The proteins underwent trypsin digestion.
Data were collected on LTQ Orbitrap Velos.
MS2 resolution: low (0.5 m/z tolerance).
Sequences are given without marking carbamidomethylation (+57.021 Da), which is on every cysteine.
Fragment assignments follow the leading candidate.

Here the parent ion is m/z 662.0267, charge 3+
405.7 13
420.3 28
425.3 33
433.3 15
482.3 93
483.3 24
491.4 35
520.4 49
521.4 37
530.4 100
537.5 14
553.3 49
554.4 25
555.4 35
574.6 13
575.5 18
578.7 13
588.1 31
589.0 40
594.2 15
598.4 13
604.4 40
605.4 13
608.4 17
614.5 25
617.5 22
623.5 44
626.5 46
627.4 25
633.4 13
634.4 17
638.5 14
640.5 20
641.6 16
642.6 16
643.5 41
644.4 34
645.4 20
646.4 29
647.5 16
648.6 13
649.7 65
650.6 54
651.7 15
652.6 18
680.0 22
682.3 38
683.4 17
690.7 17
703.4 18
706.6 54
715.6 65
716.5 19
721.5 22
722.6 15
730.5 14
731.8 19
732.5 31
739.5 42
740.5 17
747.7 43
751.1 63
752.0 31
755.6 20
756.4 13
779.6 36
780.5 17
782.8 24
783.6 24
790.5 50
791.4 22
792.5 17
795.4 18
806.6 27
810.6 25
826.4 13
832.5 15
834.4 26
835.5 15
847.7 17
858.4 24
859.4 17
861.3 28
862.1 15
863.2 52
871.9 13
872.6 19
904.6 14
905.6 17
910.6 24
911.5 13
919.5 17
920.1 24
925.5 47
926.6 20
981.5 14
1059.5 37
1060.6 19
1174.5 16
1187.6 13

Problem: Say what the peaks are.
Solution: 420.3 (y4), 491.4 (y5), 530.4 (y10^2), 553.3 (b11-H2O^2), 555.4 (b5), 588.1 (y11^2), 589.0 (b12-H2O^2), 604.4 (y6), 605.4 (y6 isotope), 608.4 (b6-H2O), 623.5 (y12^2), 626.5 (b6), 627.4 (b6 isotope), 680.0 (y13^2), 715.6 (y14^2), 721.5 (b7-H2O), 739.5 (b7), 740.5 (b7 isotope), 747.7 (b14^2), 790.5 (y7), 791.4 (y7 isotope), 810.6 (b8), 847.7 (b16^2), 925.5 (b9), 926.6 (b9 isotope), 1059.5 (y10), 1060.6 (y10 isotope)

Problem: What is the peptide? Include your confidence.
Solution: LQLTVAIADPTAWIAEGSK (firm)